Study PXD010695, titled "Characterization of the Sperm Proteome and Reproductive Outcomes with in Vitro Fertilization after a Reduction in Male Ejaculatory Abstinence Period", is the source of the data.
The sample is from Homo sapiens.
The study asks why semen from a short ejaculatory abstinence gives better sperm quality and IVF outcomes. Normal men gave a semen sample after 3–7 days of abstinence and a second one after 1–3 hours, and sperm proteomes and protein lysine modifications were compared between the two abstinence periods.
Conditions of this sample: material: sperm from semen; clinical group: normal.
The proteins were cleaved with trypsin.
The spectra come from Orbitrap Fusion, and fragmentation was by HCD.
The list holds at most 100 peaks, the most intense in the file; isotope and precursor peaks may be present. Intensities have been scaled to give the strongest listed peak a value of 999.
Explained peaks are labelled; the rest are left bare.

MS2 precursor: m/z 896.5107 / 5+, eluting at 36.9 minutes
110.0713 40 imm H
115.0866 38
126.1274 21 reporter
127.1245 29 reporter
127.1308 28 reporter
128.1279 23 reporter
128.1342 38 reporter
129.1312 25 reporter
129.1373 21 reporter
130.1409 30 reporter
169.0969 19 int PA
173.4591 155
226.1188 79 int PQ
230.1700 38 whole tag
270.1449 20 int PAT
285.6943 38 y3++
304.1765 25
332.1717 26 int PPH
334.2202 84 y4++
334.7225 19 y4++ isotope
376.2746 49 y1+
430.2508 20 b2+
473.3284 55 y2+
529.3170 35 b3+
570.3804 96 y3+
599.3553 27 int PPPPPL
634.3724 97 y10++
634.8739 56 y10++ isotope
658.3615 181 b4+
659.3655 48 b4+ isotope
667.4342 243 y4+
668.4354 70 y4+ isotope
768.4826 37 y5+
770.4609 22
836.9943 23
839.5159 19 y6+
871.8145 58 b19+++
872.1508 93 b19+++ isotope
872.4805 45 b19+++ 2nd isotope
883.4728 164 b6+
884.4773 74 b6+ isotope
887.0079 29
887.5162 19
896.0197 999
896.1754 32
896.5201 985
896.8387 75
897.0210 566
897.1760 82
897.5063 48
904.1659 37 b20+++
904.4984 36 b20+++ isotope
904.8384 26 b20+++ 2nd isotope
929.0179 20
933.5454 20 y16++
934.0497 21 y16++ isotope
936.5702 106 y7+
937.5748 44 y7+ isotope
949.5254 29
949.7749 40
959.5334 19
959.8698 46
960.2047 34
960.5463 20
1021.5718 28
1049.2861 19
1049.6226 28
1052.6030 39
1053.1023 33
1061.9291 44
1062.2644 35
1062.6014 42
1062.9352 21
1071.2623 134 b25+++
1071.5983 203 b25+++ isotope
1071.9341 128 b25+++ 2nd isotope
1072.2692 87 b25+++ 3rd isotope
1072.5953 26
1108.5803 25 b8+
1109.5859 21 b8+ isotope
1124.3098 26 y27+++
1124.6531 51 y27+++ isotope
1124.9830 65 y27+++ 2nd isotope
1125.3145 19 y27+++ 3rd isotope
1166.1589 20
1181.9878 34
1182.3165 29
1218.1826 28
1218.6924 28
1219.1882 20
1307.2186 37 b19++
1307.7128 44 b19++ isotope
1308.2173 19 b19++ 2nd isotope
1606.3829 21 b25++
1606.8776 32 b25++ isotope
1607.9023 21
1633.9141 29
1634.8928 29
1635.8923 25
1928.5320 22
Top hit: (tmt)-AEVEPQPQPEPTPVREEIK(tmt)PPPPPLPPHPATPPPK(tmt)
Conf.: firm
Chemical formula: C199[13C]12H332N47[15N]3O56
Precursor error: +4.2 ppm
Matched intensity: 45%
Source protein: Glyceraldehyde-3-phosphate dehydrogenase, testis-specific (GAPDHS, O14556)
Position in protein: 34-68
Organism: Homo sapiens
Precursor neutral mass: 4477.517 Da
Order not shown by the fragments: A1-E2, P5-Q6, P7-Q8, P9-K19, P21-L25, P26-H28